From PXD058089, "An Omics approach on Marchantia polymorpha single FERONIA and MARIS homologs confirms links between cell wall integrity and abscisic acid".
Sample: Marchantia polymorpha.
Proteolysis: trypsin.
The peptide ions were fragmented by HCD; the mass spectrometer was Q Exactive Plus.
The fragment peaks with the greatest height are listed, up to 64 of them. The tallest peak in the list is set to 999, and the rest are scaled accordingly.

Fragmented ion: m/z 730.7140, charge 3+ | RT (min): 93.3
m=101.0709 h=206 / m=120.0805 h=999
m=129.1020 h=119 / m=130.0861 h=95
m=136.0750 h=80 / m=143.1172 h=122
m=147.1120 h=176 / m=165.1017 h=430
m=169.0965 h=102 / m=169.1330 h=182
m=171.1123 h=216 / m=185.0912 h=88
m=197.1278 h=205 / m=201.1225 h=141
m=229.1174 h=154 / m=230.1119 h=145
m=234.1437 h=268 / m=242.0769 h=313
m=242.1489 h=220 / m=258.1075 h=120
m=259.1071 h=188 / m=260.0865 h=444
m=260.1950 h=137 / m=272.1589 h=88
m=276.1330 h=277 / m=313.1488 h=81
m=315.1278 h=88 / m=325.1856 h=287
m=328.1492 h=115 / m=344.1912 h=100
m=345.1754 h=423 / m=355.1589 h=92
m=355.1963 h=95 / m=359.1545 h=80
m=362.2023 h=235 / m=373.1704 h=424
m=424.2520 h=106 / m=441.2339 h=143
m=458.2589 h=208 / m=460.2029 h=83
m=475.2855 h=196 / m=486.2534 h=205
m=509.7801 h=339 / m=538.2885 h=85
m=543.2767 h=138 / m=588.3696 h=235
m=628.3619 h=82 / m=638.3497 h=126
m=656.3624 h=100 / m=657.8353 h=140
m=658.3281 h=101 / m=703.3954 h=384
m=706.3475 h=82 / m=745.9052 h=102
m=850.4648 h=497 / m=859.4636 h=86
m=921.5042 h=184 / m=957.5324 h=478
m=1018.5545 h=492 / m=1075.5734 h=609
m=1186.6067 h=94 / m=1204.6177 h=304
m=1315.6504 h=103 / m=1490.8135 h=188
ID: GSDLLGLTTQEGPAFDLLQSK
Estimated confidence: very high
Calculated mass: 2189.1216 Da
Mass error: -0.6 ppm
Explained intensity: 75%
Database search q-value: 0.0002
Order not shown by the fragments: G1-D3, T8-Q10
Peak identities:
147.1120,y1
234.1437,y2
362.2023,y3
475.2855,y4
588.3696,y5
703.3954,y6
850.4648,y7
921.5042,y8
1018.5545,y9
509.7801,y9²⁺
1075.5734,y10
538.2885,y10²⁺
1204.6177,y11
260.0865,b3
373.1704,b4
486.2534,b5
543.2767,b6
656.3624,b7
129.1020,y1-H2O
130.0861,y1-NH3
344.1912,y3-H2O
345.1754,y3-NH3
458.2589,y4-NH3
1186.6067,y11-H2O
1315.6504,y12-NH3
657.8353,y12-H2O²⁺
658.3281,y12-NH3²⁺
242.0769,b3-H2O
355.1589,b4-H2O
638.3497,b7-H2O
628.3619,a7
143.1172,int LG-CO
169.0965,int PA
171.1123,int LG
201.1225,int DL-CO
229.1174,int DL
230.1119,int TQ
242.1489,int LQ
258.1075,int QE
272.1589,int GLT
315.1278,int QEG
359.1545,int TQE
460.2029,int TTQE
101.0709,immonium Q
120.0805,immonium F